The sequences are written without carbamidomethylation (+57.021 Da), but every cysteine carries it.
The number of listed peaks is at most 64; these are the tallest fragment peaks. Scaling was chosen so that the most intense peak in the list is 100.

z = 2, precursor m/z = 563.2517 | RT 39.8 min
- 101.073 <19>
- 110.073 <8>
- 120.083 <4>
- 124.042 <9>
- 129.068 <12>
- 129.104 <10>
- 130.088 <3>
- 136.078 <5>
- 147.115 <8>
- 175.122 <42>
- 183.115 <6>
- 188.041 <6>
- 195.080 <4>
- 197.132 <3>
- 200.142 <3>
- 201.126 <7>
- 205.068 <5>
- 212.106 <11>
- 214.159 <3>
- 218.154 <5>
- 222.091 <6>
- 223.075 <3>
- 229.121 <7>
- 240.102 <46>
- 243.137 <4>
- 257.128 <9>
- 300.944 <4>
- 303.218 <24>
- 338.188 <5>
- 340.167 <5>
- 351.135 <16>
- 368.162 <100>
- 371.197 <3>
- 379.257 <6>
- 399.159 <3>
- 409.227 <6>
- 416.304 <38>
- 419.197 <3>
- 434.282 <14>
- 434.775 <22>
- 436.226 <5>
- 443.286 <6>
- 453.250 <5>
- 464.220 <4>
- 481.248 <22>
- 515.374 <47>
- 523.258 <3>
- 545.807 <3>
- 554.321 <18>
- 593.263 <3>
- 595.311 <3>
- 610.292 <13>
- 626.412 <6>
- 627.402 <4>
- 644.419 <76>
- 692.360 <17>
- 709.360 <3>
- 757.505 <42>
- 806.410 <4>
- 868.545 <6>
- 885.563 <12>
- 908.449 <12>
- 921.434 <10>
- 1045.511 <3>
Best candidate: GM(+15.99)DNPWAYR [good, 90%]
Elemental formula: C49H68N14O15S; Calculated monoisotopic mass: 1124.4709 Da; Precursor mass error: +15.9 ppm; Explained intensity: 12%; Bonds covered: 7 of 8; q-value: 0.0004
Fragment matches: 175.122 y1 +R | 338.188 y2 +Y | 409.227 y3 +A | 595.311 y4 +W | 692.360 y5 +P | 806.410 y6 +N | 921.434 y7 +D | 205.068 b2 +GM(+15.99) | 136.078 imm Y

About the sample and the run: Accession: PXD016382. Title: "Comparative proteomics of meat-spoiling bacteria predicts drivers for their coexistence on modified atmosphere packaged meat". Experimental condition: material: bacterial cells; medium: meat simulation medium; time: exponential growth phase. Cleaved with trypsin. Precursors were fragmented using HCD; instrument: Q Exactive HF-X.